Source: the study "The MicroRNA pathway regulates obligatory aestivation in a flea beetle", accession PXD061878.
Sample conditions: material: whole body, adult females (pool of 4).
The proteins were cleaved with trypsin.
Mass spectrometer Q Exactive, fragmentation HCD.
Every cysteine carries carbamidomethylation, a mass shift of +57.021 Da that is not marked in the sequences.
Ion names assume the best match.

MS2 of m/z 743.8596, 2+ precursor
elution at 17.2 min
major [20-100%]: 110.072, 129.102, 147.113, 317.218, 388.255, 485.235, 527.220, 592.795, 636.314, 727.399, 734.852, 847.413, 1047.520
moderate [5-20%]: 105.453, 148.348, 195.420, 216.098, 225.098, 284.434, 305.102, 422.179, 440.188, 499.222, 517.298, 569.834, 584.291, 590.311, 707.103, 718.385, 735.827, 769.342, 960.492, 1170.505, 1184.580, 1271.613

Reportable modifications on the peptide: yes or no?
No, none to report.

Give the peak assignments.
{"147.113": "y1", "317.218": "y3", "590.311": "y6", "718.385": "y7", "847.413": "y8", "960.492": "y9", "1047.520": "y10", "1184.580": "y11", "592.795": "y11^2+", "1271.613": "y12", "636.314": "y12^2+", "216.098": "b2", "440.188": "b4", "527.220": "b5", "769.342": "b7", "1170.505": "b11", "129.102": "y1-H2O", "584.291": "y11-NH3^2+", "422.179": "b4-H2O", "499.222": "a5", "734.852": "prec-H2O^2+", "225.098": "SH internal", "110.072": "H immonium"}

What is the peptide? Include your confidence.
  SQSHSIEQSADGLK (very strong, 99%)

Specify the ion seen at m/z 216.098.
m/z 216.098 = b2; the first 2 residues (SQ), charge 1+.